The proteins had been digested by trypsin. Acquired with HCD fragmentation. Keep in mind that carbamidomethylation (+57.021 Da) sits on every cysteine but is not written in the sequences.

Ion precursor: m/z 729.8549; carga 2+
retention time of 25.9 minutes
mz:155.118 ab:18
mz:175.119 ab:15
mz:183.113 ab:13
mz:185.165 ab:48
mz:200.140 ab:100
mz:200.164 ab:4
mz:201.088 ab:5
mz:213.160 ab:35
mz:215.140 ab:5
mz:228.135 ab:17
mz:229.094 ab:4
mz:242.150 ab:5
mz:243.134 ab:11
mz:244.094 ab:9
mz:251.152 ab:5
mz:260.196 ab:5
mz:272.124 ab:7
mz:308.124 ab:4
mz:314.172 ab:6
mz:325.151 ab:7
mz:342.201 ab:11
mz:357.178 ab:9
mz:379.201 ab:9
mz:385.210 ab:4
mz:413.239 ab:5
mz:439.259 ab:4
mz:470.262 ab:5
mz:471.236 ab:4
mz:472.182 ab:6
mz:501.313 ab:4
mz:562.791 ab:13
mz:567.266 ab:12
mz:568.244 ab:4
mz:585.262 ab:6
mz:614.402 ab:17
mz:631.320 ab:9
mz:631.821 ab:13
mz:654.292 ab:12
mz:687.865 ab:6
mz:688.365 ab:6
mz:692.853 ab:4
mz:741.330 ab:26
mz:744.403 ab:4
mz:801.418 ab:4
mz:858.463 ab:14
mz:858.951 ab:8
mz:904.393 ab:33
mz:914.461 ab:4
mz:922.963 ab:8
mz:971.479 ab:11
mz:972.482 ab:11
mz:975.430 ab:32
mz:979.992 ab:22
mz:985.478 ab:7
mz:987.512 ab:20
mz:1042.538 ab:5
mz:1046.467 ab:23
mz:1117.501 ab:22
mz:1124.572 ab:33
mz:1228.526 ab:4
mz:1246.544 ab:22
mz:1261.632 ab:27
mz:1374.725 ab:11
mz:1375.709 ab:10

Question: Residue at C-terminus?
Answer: Lysine [K].

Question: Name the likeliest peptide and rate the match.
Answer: VLEAAAYSSGMTMK (prob. 0.99)

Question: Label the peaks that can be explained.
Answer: 379.201 y_3, 567.266 y_5, 654.292 y_6, 741.330 y_7, 904.393 y_8, 975.430 y_9, 1046.467 y_10, 1117.501 y_11, 1246.544 y_12, 213.160 b_2, 342.201 b_3, 413.239 b_4, 1228.526 y_12-H2O, 185.165 a_2, 272.124 internal-EAA, 314.172 internal-LEA, 385.210 internal-LEAA
Probable co-eluting peptide: NINENNIIHHEEDINVIR, charge 3, m/z 729.37; its peaks: 175.119 y_1, 228.135 b_2, 501.313 y_4, 585.262 b_5, 614.402 y_5, 858.463 y_7, 987.512 y_8, 1124.572 y_9, 1261.632 y_10